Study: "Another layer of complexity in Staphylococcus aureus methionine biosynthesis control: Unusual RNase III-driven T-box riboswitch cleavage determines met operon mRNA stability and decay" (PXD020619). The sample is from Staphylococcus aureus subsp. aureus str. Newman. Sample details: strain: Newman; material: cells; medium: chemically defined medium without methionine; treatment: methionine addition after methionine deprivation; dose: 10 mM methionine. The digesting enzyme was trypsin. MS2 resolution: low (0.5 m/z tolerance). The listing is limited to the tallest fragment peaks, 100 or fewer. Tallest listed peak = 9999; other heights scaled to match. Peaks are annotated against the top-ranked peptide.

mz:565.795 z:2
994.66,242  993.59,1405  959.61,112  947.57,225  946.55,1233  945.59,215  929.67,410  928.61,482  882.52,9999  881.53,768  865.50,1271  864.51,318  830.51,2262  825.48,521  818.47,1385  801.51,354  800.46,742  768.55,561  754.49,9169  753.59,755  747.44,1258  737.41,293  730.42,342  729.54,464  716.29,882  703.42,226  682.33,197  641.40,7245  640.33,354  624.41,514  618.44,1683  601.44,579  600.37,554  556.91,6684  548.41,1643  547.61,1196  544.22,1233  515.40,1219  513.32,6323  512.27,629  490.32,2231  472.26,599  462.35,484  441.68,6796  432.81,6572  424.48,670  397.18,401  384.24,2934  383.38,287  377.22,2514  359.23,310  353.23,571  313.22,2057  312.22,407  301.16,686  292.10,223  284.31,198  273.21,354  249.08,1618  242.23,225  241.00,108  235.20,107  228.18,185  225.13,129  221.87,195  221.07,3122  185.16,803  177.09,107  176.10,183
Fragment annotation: {"y1": 185.16, "y2": 313.22, "y3": 384.24, "y4": 513.32, "y5": 641.40, "y6": 754.49, "y7": 882.52, "y7^2+": 441.68, "y8^2+": 515.40, "b2": 249.08, "b3": 377.22, "b4": 490.32, "b5": 618.44, "b6": 747.44, "b7": 818.47, "b8": 946.55, "y5-NH3": 624.41, "y6-NH3": 737.41, "y7-H2O": 864.51, "y7-NH3": 865.50, "y7-H2O^2+": 432.81, "b3-H2O": 359.23, "b4-H2O": 472.26, "b5-H2O": 600.37, "b5-NH3": 601.44, "b6-H2O": 729.54, "b7-H2O": 800.46, "b8-H2O": 928.61, "a2": 221.07, "a4": 462.35, "prec-H2O^2+": 556.91, "b8 13C": 947.57}
Potential peptides:
* TFQLQEAQR[+10.0083] | 0.99
Share of listed intensity explained: 81%; Bonds covered: 8 of 8; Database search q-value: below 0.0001; Protein: Global transcriptional regulator Spx (spx, P60378); Observed mass: 1129.575 Da